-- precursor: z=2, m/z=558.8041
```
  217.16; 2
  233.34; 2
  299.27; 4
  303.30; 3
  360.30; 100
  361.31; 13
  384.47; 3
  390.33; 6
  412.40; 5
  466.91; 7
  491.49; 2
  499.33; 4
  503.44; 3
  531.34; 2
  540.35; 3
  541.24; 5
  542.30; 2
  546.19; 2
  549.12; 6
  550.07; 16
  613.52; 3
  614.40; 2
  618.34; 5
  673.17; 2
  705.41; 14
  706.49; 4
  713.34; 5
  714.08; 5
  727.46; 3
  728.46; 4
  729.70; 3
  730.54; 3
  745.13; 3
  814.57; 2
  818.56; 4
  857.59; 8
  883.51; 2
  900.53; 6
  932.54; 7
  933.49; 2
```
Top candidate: AINLSDISAGR (0.99)
Formula: C46H81N15O17; Precursor mass error: +0.1 ppm; Share of listed intensity explained: 37%; Bonds covered: 7 of 10; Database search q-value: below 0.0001; Observed mass: 1115.594 Da; Order not fixed by the main ion series: A1-I2, A9-R11
Matched peaks: 550.07 p-H2O 2+, 705.41 y7, 857.59 a9, 466.91 y9 2+, 932.54 y9, 390.33 y4, 618.34 y6, 412.40 b4, 299.27 b3, 706.49 y7 isotope, 499.33 b5, 818.56 y8, 503.44 y5, 727.46 b7, 303.30 y3, 384.47 a4, 933.49 y9 isotope, 614.40 b6, 814.57 b8

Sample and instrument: The study's record names Bathymodiolus thermophilus and Bathymodiolus azoricus. Sample details: material: gill tissue. Proteolysis: trypsin. Low-resolution MS/MS; allow 0.5 m/z on fragment masses.